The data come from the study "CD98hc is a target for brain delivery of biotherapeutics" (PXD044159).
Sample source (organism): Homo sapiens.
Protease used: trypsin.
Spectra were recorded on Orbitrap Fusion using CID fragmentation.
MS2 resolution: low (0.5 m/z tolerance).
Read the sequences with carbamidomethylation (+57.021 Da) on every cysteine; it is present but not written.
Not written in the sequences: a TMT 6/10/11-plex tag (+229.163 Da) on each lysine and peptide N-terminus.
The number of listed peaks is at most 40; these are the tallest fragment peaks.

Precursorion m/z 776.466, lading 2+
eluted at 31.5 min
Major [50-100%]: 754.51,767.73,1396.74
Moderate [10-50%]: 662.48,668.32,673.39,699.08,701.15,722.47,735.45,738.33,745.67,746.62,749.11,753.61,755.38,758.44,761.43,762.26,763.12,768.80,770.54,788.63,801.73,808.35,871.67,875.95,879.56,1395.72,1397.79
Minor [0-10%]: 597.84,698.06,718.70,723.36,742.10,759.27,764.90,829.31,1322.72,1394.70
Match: TQTYRPLSK
Confidence: 90%
Modified residues: only the fixed ones | Matched intensity: 19% | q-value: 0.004 | From protein: Sorbin and SH3 domain-containing protein 2 (SORBS2, O94875) | Species: Homo sapiens | Neutral mass: 1550.917 Da
Marked peaks: {"767.73": "precursor-H2O++", "673.39": "y4", "879.56": "b5", "829.31": "y5"}